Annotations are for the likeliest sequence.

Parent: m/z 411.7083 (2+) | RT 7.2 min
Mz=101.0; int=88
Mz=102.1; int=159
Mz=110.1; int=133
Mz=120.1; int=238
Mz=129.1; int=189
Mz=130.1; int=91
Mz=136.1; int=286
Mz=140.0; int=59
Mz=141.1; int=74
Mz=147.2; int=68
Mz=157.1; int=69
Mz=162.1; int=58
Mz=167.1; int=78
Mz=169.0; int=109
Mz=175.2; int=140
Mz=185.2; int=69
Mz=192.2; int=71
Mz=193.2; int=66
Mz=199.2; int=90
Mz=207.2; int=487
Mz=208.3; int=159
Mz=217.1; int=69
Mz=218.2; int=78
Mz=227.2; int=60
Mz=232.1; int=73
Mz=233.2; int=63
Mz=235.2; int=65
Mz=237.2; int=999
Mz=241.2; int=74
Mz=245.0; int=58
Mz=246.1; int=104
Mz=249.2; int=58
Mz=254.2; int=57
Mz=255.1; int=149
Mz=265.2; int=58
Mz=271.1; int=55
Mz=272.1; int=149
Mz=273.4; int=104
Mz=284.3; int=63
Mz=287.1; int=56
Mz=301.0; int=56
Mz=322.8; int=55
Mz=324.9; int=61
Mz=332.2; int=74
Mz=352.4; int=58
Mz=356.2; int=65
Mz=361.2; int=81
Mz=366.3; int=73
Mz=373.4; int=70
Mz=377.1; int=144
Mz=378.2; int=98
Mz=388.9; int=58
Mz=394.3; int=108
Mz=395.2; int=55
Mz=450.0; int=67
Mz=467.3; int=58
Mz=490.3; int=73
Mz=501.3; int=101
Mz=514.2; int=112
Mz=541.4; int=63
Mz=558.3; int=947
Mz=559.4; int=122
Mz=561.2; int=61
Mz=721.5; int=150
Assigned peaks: {"237.2": "a2", "558.3": "y5", "136.1": "imm(Y)", "721.5": "y6", "272.1": "y2", "255.1": "y2-NH3", "175.2": "y1", "559.4": "y5 isotope", "501.3": "y4", "361.2": "y6^2+", "157.1": "y1-H2O", "356.2": "y3-NH3", "541.4": "y5-NH3", "265.2": "b2", "254.2": "y2-H2O"}
Best hit: TYGQTPR
How sure: 0.99
Modifications: none; Chemical formula: C35H55N11O12; Calculated mass: 821.4032 Da; Precursor mass error: -1.4 ppm; Share of listed intensity explained: 43%; Cleavages seen: 5 of 6; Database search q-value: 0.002; Species: Homo sapiens; Neutral mass: 821.402 Da; Order not fixed by the main ion series: Q4-T5

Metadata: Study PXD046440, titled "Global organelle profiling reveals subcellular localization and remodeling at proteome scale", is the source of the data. Organisms in this study: Homo sapiens and Human coronavirus OC43. Experimental condition: strain: HEK293; material: cells. Proteins were subjected to digestion with trypsin. MS/MS on Orbitrap Fusion Lumos, fragmentation by HCD. Fragment m/z values are accurate only to about 0.5.